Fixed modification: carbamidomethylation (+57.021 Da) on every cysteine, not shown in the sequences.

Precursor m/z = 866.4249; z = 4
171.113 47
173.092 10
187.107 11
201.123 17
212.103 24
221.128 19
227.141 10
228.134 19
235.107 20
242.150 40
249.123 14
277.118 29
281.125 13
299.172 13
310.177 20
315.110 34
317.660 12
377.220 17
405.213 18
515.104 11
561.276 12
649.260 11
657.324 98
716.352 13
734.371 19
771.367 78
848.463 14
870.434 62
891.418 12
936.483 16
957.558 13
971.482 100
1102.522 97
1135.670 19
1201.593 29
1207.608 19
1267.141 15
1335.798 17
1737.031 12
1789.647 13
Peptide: AVAYLSEIIKNYEENFTFEVMTVNPSYYK (confidence 0.90)
Modifications: none; Chemical formula: C161H236N34O49S; Error: -1.0 ppm; From protein: Drosophila dodeca-satellite protein 1 (Dp1, Q9U982); Organism: Drosophila melanogaster
Interpreted peaks: [(310.177, "y2"), (657.324, "y5"), (771.367, "y6"), (870.434, "y7"), (971.482, "y8"), (1102.522, "y9"), (1201.593, "y10"), (171.113, "b2"), (242.150, "b3"), (405.213, "b4"), (734.371, "b7"), (377.220, "a4"), (201.123, "internal LS"), (212.103, "internal NP"), (221.128, "internal FT-28"), (235.107, "internal AY"), (249.123, "internal FT"), (277.118, "internal FE")]

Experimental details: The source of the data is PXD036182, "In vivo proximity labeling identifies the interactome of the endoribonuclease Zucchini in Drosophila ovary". Taxonomy: Drosophila melanogaster. Sample conditions: material: ovary; extract: streptavidin-enriched biotinylated peptides. Protease used: trypsin. Acquired on Orbitrap Eclipse with HCD.